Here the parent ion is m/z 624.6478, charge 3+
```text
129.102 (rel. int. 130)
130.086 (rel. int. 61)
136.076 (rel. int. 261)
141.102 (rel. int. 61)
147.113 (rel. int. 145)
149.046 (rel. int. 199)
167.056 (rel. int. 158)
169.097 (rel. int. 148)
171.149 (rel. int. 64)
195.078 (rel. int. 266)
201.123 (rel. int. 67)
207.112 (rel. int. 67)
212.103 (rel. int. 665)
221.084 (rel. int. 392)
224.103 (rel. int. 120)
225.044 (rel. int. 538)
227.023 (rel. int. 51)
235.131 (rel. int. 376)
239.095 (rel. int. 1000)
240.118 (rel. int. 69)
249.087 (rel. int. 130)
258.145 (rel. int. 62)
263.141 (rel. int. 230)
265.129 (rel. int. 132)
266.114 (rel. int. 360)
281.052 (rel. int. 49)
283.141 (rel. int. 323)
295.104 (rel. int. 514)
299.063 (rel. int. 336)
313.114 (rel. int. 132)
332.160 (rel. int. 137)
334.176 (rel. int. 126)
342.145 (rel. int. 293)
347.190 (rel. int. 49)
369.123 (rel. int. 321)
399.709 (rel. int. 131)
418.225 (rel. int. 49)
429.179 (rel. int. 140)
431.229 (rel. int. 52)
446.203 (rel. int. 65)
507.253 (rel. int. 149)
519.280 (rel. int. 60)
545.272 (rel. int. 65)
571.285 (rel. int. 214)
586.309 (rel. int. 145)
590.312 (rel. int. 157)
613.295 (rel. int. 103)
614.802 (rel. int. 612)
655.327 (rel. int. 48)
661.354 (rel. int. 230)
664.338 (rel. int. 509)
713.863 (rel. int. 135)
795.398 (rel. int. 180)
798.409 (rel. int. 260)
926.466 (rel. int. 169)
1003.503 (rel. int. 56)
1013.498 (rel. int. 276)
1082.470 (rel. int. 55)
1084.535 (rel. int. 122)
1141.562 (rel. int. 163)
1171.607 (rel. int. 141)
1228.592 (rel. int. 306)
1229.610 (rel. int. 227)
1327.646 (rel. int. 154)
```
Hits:
- NPAYVVSGASGAHAATAAEK, 0.99
PTMs: none
Elemental formula: C80H126N24O28
Monoisotopic mass: 1870.9173 Da
Precursor mass error: +2.3 ppm
Explained intensity: 57%
Cleavages seen: 16 of 19
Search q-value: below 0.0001
Taxon: Brucella abortus
Precursor neutral mass: 1870.922 Da
Residues the ladder does not order: N1-P2, G11-A12, A18-E19
What each peak is:
mz,ion
129.102,y1-H2O
130.086,y1-NH3
136.076,imm. Y
141.102,internal PA-CO
147.113,y1
169.097,internal PA
195.078,b2-NH3
212.103,b2
258.145,y2-H2O
263.141,internal YV
265.129,b3-H2O
266.114,b3-NH3
283.141,b3
332.160,internal PAY
334.176,internal AYV
347.190,y3
399.709,y8++
418.225,y4
429.179,b4-NH3
431.229,internal PAYV
446.203,b4
507.253,y11++
519.280,y5
545.272,b5
571.285,y13++
590.312,y6
614.802,y14++
655.327,y15-H2O++
661.354,y7
664.338,y15++
713.863,y16++
795.398,y17++
798.409,y8
926.466,y10
1013.498,y11
1084.535,y12
1141.562,y13
1228.592,y14
1327.646,y15

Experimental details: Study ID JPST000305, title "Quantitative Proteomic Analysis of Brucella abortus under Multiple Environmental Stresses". Sample species: Brucella abortus. Recorded for this sample: strain: 104-M; material: cells. Digest: trypsin. Tandem mass spectra were obtained on Q Exactive.